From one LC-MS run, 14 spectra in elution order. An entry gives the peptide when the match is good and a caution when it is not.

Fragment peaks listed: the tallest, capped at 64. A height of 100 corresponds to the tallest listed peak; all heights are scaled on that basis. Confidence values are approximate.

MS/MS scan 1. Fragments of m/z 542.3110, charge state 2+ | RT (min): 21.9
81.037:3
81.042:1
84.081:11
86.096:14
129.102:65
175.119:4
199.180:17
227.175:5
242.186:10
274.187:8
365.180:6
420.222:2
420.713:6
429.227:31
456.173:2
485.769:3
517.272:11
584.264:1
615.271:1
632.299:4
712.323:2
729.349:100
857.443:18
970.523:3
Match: ILKPDNEVR
Match probability: 0.99
Not ruled out: n/a
Molecular formula: C47H82N14O15
Share of listed intensity explained: 79%
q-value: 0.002
Termini: one end was not made by the enzyme
Peaks accounted for: 175.119: y1 | 274.187: y2 | 517.272: y4 | 632.299: y5 | 729.349: y6 | 365.180: y6^2+ | 857.443: y7 | 429.227: y7^2+ | 970.523: y8 | 485.769: y8^2+ | 227.175: b2 | 615.271: y5-NH3 | 712.323: y6-NH3 | 420.222: y7-H2O^2+ | 420.713: y7-NH3^2+ | 199.180: a2 | 242.186: LK internal | 456.173: PDNE internal | 84.081: immonium K-NH3 | 86.096: immonium L/I

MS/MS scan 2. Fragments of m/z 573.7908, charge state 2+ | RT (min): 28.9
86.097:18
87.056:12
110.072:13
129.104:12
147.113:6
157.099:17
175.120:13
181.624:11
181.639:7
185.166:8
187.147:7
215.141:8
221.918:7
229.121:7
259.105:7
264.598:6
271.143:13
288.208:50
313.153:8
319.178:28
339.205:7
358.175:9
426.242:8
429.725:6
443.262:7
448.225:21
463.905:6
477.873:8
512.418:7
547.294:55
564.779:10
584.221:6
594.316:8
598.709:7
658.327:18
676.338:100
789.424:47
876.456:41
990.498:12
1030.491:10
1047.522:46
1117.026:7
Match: VGNSLEVEGSR
Match probability: 0.99
Not ruled out: n/a
Molecular formula: C46H79N15O19
Share of listed intensity explained: 70%
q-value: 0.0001
Taxon: Arabidopsis thaliana
Termini: one end was not made by the enzyme
Peaks accounted for: 175.120: y1 | 319.178: y3 | 448.225: y4 | 547.294: y5 | 676.338: y6 | 789.424: y7 | 876.456: y8 | 990.498: y9 | 1047.522: y10 | 157.099: b2 | 271.143: b3 | 358.175: b4 | 658.327: y6-H2O | 429.725: y8-H2O^2+ | 1030.491: y10-NH3 | 129.104: a2 | 229.121: EV internal | 259.105: GNS internal | 86.097: immonium L/I | 87.056: immonium N

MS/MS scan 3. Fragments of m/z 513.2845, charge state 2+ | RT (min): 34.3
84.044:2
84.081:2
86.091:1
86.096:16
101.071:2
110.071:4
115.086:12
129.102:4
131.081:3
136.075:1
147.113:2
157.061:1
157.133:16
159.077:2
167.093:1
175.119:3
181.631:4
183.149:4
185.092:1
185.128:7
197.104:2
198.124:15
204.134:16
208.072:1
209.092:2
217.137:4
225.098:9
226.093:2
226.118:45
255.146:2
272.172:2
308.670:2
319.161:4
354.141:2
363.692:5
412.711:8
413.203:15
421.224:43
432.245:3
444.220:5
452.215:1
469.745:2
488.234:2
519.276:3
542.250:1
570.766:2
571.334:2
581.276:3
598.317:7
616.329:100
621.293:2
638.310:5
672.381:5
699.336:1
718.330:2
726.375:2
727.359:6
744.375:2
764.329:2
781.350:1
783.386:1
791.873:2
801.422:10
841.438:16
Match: LAPQPSLDGK
Match probability: 0.99
Not ruled out: n/a
Molecular formula: C45H76N12O15
Share of listed intensity explained: 76%
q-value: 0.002
Termini: one end was not made by the enzyme
Peaks accounted for: 147.113: y1 | 204.134: y2 | 319.161: y3 | 432.245: y4 | 519.276: y5 | 616.329: y6 | 308.670: y6^2+ | 841.438: y8 | 421.224: y8^2+ | 185.128: b2 | 129.102: y1-H2O | 598.317: y6-H2O | 726.375: y7-H2O | 727.359: y7-NH3 | 363.692: y7-H2O^2+ | 412.711: y8-NH3^2+ | 157.133: a2 | 185.092: PS internal | 198.124: PQ-CO internal | 226.118: PQ internal | 413.203: PSLD internal | 638.310: PQPSLD internal | 84.044: immonium Q-NH3 | 84.081: immonium K-NH3 | 86.096: immonium L/I | 101.071: immonium Q

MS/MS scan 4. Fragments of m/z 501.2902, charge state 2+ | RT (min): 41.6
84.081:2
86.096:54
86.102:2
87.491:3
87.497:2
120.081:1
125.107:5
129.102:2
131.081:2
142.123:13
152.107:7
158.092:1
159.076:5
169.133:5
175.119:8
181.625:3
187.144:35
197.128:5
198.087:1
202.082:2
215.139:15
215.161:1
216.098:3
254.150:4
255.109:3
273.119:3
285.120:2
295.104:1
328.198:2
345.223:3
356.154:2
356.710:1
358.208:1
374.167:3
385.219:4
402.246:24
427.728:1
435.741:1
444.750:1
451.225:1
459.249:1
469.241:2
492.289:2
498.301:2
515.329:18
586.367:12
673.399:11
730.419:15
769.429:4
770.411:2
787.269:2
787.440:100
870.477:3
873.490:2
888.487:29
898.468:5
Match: LTGGSAIGGLR
Match probability: 0.99
Not ruled out: n/a
Molecular formula: C42H76N14O14
Share of listed intensity explained: 84%
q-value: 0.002
Termini: one end was not made by the enzyme
Peaks accounted for: 175.119: y1 | 345.223: y3 | 402.246: y4 | 515.329: y5 | 586.367: y6 | 673.399: y7 | 730.419: y8 | 787.440: y9 | 888.487: y10 | 444.750: y10^2+ | 215.139: b2 | 158.092: y1-NH3 | 328.198: y3-NH3 | 385.219: y4-NH3 | 498.301: y5-NH3 | 356.710: y8-H2O^2+ | 769.429: y9-H2O | 770.411: y9-NH3 | 870.477: y10-H2O | 435.741: y10-H2O^2+ | 197.128: b2-H2O | 254.150: b3-H2O | 469.241: b6-H2O | 187.144: a2 | 492.289: precursor-H2O^2+ | 131.081: TG-CO internal | 159.076: TG internal | 198.087: TGG-H2O internal | 202.082: GGS internal | 216.098: TGG internal | 273.119: GGSA internal | 86.096: immonium L/I

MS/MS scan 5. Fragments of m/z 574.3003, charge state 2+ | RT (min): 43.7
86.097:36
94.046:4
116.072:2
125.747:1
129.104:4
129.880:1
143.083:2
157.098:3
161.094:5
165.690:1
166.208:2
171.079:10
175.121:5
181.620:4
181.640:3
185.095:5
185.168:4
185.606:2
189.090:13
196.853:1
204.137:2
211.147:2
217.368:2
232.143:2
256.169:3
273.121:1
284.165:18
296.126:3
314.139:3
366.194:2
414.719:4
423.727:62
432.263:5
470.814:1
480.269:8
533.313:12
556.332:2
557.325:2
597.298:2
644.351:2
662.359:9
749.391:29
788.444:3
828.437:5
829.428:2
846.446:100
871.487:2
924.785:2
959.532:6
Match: STLPSETSLGR
Match probability: 0.99
Not ruled out: n/a
Molecular formula: C47H82N14O19
Share of listed intensity explained: 87%
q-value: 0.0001
Termini: one end was not made by the enzyme
Peaks accounted for: 175.121: y1 | 232.143: y2 | 432.263: y4 | 533.313: y5 | 662.359: y6 | 749.391: y7 | 846.446: y8 | 423.727: y8^2+ | 959.532: y9 | 480.269: y9^2+ | 189.090: b2 | 644.351: y6-H2O | 366.194: y7-H2O^2+ | 828.437: y8-H2O | 414.719: y8-H2O^2+ | 171.079: b2-H2O | 284.165: b3-H2O | 597.298: b6-H2O | 161.094: a2 | 157.098: PS-CO internal | 185.095: PS internal | 211.147: LP internal | 296.126: PSE-H2O internal | 314.139: PSE internal | 86.097: immonium L/I

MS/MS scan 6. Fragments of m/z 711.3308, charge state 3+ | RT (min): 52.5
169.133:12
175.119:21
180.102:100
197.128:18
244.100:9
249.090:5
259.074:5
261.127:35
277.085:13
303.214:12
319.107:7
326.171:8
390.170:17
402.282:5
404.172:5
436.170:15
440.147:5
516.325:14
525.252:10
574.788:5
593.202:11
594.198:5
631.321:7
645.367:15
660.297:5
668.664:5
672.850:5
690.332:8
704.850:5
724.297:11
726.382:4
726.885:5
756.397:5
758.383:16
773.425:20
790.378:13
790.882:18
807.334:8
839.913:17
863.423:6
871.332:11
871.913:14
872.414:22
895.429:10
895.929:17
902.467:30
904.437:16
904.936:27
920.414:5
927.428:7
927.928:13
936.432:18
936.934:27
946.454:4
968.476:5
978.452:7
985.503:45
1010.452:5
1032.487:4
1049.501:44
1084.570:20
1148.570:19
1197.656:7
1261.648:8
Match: LMEYGNM[+31.9898]LVM[+15.9949]EQENVKR
Match probability: 0.50
Not ruled out: LM[+31.9898]EYGNMLVM[+15.9949]EQENVKR (0.35); none of these (0.15)
Peaks accounted for (top candidate): 175.119: y1 | 303.214: y2 | 402.282: y3 | 516.325: y4 | 645.367: y5 | 773.425: y6 | 902.467: y7 | 1049.501: y8 | 525.252: y8^2+ | 1148.570: y9 | 574.788: y9^2+ | 1261.648: y10 | 871.332: b7 | 756.397: y6-NH3 | 985.503: y8-CH4SO | 1084.570: y9-CH4SO | 1197.656: y10-CH4SO

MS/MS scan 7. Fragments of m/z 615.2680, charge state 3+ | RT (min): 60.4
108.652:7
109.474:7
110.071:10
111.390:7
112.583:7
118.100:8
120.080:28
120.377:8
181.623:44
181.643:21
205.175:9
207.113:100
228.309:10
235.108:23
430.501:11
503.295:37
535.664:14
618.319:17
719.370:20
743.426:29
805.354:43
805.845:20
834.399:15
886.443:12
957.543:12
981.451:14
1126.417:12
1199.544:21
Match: SFTGDHSMFDTDTVQR
Match probability: 0.90
Not ruled out: n/a
Molecular formula: C77H114N22O29S
Share of listed intensity explained: 58%
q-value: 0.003
Termini: one end was not made by the enzyme
Peaks accounted for: 503.295: y4 | 618.319: y5 | 719.370: y6 | 834.399: y7 | 981.451: y8 | 1199.544: y10 | 805.354: y14^2+ | 235.108: b2 | 207.113: a2 | 110.071: immonium H | 120.080: immonium F

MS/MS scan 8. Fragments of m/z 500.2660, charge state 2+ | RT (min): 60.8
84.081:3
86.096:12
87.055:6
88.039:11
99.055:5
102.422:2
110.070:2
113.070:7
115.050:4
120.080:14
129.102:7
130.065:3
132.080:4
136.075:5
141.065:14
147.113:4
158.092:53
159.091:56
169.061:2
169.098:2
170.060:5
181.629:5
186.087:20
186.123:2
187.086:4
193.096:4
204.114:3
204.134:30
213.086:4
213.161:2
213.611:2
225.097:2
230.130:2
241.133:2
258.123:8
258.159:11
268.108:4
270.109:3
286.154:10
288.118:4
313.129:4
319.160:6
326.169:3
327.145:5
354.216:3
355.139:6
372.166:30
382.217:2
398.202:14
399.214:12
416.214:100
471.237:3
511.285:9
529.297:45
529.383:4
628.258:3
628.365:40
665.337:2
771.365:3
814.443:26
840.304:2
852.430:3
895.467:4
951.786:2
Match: NAWVLPDGK
Match probability: 0.99
Not ruled out: n/a
Molecular formula: C46H70N12O13
Share of listed intensity explained: 80%
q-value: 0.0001
Termini: one end was not made by the enzyme
Peaks accounted for: 147.113: y1 | 204.134: y2 | 319.160: y3 | 416.214: y4 | 529.297: y5 | 628.365: y6 | 814.443: y7 | 186.087: b2 | 372.166: b3 | 471.237: b4 | 129.102: y1-H2O | 186.123: y2-H2O | 398.202: y4-H2O | 511.285: y5-H2O | 399.214: y7-NH3^2+ | 169.061: b2-NH3 | 355.139: b3-NH3 | 87.055: a1 | 158.092: a2 | 213.086: PD internal | 213.161: VL internal | 230.130: AW-CO internal | 258.123: AW internal | 258.159: WV-CO internal | 270.109: PDG internal | 286.154: WV internal | 326.169: LPD internal | 84.081: immonium K-NH3 | 86.096: immonium L/I | 88.039: immonium D | 159.091: immonium W

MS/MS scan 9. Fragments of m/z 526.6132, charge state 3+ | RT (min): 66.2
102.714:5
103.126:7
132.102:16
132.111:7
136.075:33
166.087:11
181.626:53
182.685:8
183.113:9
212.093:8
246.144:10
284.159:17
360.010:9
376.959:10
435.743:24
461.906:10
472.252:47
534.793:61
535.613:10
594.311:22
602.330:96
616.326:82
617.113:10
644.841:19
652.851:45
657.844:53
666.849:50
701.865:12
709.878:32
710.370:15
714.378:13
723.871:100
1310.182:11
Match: RSLDIERPTYTNL
Match probability: 0.99
Not ruled out: n/a
Molecular formula: C68H112N20O23
Share of listed intensity explained: 53%
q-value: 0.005
Termini: one end was not made by the enzyme
Peaks accounted for: 132.102: y1 | 246.144: y2 | 472.252: b4 | 714.378: b6 | 435.743: b7^2+ | 534.793: b9^2+ | 616.326: b10^2+ | 666.849: b11^2+ | 723.871: b12^2+ | 657.844: b11-H2O^2+ | 136.075: immonium Y

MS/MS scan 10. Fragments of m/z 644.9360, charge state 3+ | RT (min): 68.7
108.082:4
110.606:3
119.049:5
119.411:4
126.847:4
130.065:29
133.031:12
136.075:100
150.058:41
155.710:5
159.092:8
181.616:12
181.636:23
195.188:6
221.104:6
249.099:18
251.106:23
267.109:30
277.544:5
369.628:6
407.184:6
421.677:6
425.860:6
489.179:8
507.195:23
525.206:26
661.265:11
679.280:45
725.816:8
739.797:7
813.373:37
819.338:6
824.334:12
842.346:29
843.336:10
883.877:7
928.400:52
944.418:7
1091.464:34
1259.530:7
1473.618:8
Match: EHGNSPGYYDGRYWTM
Match probability: 0.99
Not ruled out: n/a
Molecular formula: C86H113N23O27S
Share of listed intensity explained: 71%
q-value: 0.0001
Taxon: Arabidopsis thaliana
Termini: one end was not made by the enzyme
Peaks accounted for: 150.058: y1 | 251.106: y2 | 813.373: y6 | 928.400: y7 | 1091.464: y8 | 267.109: b2 | 525.206: b5 | 679.280: b7 | 842.346: b8 | 421.677: b8^2+ | 249.099: b2-H2O | 507.195: b5-H2O | 661.265: b7-H2O | 824.334: b8-H2O | 136.075: immonium Y | 159.092: immonium W

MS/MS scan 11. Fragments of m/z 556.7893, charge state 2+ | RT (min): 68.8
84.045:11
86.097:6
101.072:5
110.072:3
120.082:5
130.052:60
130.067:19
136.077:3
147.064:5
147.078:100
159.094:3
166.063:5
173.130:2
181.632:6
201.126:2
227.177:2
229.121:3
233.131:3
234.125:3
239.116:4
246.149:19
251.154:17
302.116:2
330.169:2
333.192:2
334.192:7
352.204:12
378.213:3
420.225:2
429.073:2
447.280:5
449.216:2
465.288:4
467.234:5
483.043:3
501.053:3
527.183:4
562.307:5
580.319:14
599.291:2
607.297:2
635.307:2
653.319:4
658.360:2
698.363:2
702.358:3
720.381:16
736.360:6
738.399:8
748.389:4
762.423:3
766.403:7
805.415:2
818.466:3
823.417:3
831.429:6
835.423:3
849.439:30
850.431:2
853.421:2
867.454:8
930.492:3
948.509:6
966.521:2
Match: IHTIDWTVQ
Match probability: 0.99
Not ruled out: n/a
Molecular formula: C51H77N13O15
Share of listed intensity explained: 71%
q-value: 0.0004
Termini: one end was not made by the enzyme
Peaks accounted for: 147.078: y1 | 246.149: y2 | 251.154: b2 | 352.204: b3 | 465.288: b4 | 580.319: b5 | 766.403: b6 | 867.454: b7 | 966.521: b8 | 130.052: y1-NH3 | 229.121: y2-NH3 | 330.169: y3-NH3 | 334.192: b3-H2O | 447.280: b4-H2O | 562.307: b5-H2O | 748.389: b6-H2O | 849.439: b7-H2O | 948.509: b8-H2O | 173.130: TV-CO internal | 201.126: TV internal | 239.116: HT internal | 302.116: DW internal | 467.234: HTID internal | 84.045: immonium Q-NH3 | 86.097: immonium L/I | 101.072: immonium Q | 110.072: immonium H | 159.094: immonium W

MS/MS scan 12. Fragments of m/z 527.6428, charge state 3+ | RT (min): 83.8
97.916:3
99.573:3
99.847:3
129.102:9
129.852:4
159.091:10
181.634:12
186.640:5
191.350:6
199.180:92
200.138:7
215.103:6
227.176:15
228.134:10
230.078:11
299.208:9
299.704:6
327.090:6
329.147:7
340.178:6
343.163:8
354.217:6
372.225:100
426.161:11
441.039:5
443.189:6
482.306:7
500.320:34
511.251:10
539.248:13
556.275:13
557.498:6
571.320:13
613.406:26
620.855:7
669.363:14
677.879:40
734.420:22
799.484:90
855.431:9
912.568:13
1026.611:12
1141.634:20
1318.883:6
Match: ILGGVDNIWIKPGAK
Match probability: 0.99
Not ruled out: n/a
Molecular formula: C74H121N19O19
Share of listed intensity explained: 79%
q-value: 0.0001
Termini: one end was not made by the enzyme
Peaks accounted for: 372.225: y4 | 500.320: y5 | 613.406: y6 | 799.484: y7 | 912.568: y8 | 1026.611: y9 | 1141.634: y10 | 571.320: y10^2+ | 620.855: y11^2+ | 677.879: y13^2+ | 734.420: y14^2+ | 227.176: b2 | 669.363: b7 | 129.102: y1-H2O | 200.138: y2-H2O | 199.180: a2 | 215.103: VD internal | 228.134: NI internal | 230.078: DN internal | 329.147: VDN internal | 343.163: DNI internal | 159.091: immonium W

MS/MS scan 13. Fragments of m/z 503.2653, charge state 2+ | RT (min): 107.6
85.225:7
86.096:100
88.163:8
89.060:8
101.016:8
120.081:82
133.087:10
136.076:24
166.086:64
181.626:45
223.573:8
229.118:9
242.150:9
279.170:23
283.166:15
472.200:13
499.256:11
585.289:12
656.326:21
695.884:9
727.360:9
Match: VEDAGIAALF
Match probability: 0.99
Not ruled out: n/a
Molecular formula: C46H72N10O15
Share of listed intensity explained: 69%
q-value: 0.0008
Termini: one end was not made by the enzyme
Peaks accounted for: 166.086: y1 | 279.170: y2 | 229.118: b2 | 472.200: b5 | 585.289: b6 | 656.326: b7 | 727.360: b8 | 242.150: AGI internal | 86.096: immonium L/I | 120.081: immonium F

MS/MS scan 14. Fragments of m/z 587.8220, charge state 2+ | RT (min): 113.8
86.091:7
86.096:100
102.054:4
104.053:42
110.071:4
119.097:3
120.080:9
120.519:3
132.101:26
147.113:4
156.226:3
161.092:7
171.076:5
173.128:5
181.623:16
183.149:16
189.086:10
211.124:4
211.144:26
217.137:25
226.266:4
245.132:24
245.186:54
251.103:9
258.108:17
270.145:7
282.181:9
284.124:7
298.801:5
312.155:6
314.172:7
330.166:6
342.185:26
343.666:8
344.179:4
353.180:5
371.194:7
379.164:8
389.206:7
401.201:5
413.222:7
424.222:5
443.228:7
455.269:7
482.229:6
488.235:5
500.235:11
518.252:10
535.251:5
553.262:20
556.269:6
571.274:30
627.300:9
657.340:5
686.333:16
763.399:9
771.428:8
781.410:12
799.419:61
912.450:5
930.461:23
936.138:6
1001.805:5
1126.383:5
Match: TSSLEAPIMLL
Match probability: 0.99
Not ruled out: n/a
Molecular formula: C52H91N11O17S
Share of listed intensity explained: 75%
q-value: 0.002
Termini: one end was not made by the enzyme
Peaks accounted for: 132.101: y1 | 245.186: y2 | 189.086: b2 | 389.206: b4 | 518.252: b5 | 686.333: b7 | 799.419: b8 | 930.461: b9 | 171.076: b2-H2O | 258.108: b3-H2O | 371.194: b4-H2O | 500.235: b5-H2O | 571.274: b6-H2O | 781.410: b8-H2O | 912.450: b9-H2O | 161.092: a2 | 771.428: a8 | 183.149: PI-CO internal | 211.144: PI internal | 217.137: IM-CO internal | 245.132: IM internal | 282.181: API internal | 312.155: SLE-H2O internal | 314.172: LEA internal | 330.166: SLE internal | 342.185: PIM internal | 401.201: SLEA internal | 413.222: APIM internal | 455.269: PIML internal | 86.096: immonium L/I | 102.054: immonium E | 104.053: immonium M

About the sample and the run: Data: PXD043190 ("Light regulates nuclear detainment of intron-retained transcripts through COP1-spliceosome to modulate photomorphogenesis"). Taxon: Arabidopsis thaliana. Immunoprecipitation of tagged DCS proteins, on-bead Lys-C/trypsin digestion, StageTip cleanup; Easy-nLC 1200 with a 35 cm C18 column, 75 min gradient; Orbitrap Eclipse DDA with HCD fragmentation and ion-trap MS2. Proteolytic enzyme: trypsin. Fragmentation method: HCD.